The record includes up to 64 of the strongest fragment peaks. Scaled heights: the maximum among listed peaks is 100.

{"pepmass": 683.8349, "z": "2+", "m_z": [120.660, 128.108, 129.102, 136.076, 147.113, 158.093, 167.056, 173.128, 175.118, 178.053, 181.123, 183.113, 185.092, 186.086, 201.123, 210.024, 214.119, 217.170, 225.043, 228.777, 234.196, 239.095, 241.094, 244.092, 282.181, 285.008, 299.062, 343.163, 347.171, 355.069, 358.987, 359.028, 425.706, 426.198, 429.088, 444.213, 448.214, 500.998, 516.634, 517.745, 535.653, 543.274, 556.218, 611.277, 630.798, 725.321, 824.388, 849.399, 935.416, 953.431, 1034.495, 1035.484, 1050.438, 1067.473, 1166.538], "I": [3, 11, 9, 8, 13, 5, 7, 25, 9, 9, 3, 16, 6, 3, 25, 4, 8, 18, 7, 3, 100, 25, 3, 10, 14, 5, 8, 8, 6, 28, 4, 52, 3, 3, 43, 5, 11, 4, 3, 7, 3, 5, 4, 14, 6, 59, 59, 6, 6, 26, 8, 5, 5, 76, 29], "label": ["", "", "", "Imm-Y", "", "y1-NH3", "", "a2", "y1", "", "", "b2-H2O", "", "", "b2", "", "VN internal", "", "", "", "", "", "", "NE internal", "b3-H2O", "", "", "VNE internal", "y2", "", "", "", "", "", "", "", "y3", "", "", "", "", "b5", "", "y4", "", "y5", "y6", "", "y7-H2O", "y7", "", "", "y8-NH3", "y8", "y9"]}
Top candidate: VTVNEVNYTD(cam)R
How sure: 0.90
Modified residues: carbamidomethylation on D10; Calculated mass: 1365.6525 Da; Error: +2.0 ppm; Bonds covered: 9 of 10

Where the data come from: The sample was prepared from Flavobacterium johnsoniae. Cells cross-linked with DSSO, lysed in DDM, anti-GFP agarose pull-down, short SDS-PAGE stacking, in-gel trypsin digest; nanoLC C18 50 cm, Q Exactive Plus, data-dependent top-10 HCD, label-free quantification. Sample details: strain: CJ1827 (streptomycin-resistant derivative of ATCC 17061); material: cell lysate; medium: Casitone Yeast Extract (CYE); extract: anti-GFP co-immunoprecipitation after DSSO cross-linking. The peptides come from proteins digested with trypsin. Spectra from Q Exactive Plus. Processing: isotope clusters collapsed and converted to charge 1; other peaks left as measured.